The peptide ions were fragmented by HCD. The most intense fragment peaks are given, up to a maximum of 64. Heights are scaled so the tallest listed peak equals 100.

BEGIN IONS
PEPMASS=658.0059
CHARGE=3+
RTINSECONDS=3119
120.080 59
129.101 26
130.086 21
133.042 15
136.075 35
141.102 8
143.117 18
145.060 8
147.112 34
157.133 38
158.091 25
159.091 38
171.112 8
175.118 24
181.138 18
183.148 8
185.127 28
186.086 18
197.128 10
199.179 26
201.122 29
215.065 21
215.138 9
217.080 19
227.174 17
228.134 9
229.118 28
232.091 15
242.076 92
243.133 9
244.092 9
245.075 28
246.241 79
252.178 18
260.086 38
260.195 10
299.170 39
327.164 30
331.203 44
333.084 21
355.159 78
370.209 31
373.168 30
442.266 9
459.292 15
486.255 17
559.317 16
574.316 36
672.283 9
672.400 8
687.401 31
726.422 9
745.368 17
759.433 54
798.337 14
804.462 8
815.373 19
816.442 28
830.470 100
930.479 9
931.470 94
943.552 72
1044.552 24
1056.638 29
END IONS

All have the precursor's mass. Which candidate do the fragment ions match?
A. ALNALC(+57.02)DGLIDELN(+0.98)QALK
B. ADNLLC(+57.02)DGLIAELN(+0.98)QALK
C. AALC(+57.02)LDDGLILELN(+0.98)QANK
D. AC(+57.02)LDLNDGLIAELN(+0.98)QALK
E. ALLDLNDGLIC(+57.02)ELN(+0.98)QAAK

Option A.

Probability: 0.95
Assigned peaks: 129.101 y1-18; 130.086 y1-17; 133.042 C(cam) immonium; 147.112 y1; 157.133 a2; 185.127 b2; 260.195 y2; 299.170 b3; 333.084 int(C(+57.02)DG); 370.209 b4; 442.266 y4-17; 459.292 y4; 574.316 y5; 687.401 y6; 745.368 y13^2; 798.337 b8-17; 815.373 b8; 816.442 y7; 931.470 y8; 1044.552 y9